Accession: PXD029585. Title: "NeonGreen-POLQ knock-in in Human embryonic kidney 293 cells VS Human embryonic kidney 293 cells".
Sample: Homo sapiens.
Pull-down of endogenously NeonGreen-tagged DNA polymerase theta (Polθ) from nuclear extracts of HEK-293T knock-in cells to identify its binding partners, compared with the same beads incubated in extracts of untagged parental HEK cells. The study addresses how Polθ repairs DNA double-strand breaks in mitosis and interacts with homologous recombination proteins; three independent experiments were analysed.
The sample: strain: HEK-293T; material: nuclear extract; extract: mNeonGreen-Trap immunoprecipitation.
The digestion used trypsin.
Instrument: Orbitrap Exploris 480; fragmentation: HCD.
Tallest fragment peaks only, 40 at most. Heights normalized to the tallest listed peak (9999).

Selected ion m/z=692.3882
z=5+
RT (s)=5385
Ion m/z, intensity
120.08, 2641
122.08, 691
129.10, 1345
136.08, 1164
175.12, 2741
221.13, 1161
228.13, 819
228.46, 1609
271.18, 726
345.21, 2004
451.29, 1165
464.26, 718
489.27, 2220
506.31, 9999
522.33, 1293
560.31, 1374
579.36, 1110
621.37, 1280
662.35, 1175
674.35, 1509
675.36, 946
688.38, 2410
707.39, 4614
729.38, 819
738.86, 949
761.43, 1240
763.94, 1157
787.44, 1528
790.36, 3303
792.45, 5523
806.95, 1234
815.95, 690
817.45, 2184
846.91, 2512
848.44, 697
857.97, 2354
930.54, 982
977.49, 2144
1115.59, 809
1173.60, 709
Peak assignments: 175.12 = y1 +R, 621.37 = y10++, 707.39 = y12++ +GD, 763.94 = y13++ +L, 792.45 = y14++ +G, 857.97 = y15++ +M, 464.26 = b5, 729.38 = b7-H2O, 806.95 = b16-H2O++, 228.13 = GLG internal
First choice: ALAAHPWKVQVLTAGSLMGLGDIISQQLVERR
Chance of being right: 90%
Molecular formula: C154H257N45O43S
Calculated mass: 3456.9028 Da
Precursor error: +0.5 ppm
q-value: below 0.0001
Species: Homo sapiens
Probably mixed in: TFKDLGVTDVLCEACDQLGWTKPTK, 4+, precursor 692.85. Ions: 345.21 = y3, 662.35 = b6, 817.45 = y7, 930.54 = y8, 977.49 = b9